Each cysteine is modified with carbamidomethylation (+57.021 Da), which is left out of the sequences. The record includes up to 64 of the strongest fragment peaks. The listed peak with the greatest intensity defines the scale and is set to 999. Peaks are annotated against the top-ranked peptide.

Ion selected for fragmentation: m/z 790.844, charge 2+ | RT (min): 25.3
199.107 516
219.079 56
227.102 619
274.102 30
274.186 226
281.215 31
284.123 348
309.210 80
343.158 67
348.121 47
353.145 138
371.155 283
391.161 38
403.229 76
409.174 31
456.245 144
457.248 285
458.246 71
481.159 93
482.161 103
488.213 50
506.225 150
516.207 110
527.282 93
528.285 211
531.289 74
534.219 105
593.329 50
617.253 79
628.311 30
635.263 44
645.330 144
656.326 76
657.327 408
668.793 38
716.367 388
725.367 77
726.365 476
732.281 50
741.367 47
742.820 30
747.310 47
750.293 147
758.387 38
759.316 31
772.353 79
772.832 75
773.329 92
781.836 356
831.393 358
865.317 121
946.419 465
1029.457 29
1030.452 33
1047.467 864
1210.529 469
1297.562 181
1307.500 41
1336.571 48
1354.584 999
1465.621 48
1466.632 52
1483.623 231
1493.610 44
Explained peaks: 199.107 is a2, 227.102 is b2, 274.102 is EGS internal, 274.186 is y2, 284.123 is b3, 343.158 is a4, 353.145 is b4-H2O, 371.155 is b4, 403.229 is y3, 409.174 is GSYT internal, 506.225 is a5, 516.207 is b5-H2O, 531.289 is y4, 534.219 is b5, 617.253 is b6-H2O, 635.263 is b6, 645.330 is y5, 668.793 is y12-H2O++, 716.367 is y6, 732.281 is b7-H2O, 750.293 is b7, 781.836 is prec-H2O++, 831.393 is y7, 865.317 is b8, 946.419 is y8, 1029.457 is y9-H2O, 1030.452 is y9-H2O M+1, 1047.467 is y9, 1210.529 is y10, 1297.562 is y11, 1307.500 is b12, 1336.571 is y12-H2O, 1354.584 is y12, 1465.621 is y13-H2O, 1466.632 is y13-H2O M+1, 1483.623 is y13
Candidate: PEGSYTDDANQEVR
Assignment confidence: very strong
Chemical formula: C64H97N19O28 | Neutral mass: 1579.673 Da

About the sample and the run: The specimen is from Homo sapiens. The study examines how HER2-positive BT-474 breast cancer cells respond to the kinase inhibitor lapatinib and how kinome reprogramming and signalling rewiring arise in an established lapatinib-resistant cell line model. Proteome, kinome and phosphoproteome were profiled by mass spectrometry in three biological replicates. Sample conditions: strain: BT-474; material: cultured breast cancer cells; extract: full proteome, hydrophilic strong anion exchange fractionation; fraction: 21. The fragmentation method was HCD.